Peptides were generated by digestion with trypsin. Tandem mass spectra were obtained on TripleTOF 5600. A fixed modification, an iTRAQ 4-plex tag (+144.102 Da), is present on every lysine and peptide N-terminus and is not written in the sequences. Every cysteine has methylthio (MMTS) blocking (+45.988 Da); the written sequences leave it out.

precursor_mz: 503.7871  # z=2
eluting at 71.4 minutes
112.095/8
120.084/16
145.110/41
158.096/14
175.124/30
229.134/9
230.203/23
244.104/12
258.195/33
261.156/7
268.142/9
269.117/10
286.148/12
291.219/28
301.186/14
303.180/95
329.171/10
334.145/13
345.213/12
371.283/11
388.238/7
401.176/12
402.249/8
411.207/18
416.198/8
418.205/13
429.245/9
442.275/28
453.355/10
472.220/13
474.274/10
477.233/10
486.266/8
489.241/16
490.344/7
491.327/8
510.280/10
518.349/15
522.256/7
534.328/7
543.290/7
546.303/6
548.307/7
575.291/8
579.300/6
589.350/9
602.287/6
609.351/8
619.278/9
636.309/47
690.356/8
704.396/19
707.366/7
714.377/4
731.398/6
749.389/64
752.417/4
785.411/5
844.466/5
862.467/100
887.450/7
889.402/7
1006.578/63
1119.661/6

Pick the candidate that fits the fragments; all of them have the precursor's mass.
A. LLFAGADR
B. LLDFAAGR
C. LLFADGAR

Candidate C, LLFADGAR.

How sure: very high, 99%
Peak annotations:
303.180 y(3)
418.205 y(4)
489.241 y(5)
636.309 y(6)
749.389 y(7)
258.195 b(1)
371.283 b(2)
518.349 b(3)
704.396 b(5)
158.096 y(1)-NH3
229.134 y(2)-NH3
286.148 y(3)-NH3
401.176 y(4)-NH3
472.220 y(5)-NH3
619.278 y(6)-NH3
731.398 y(7)-H2O
490.344 a(3)
1006.578 p
120.084 imm. F
145.110 intact tag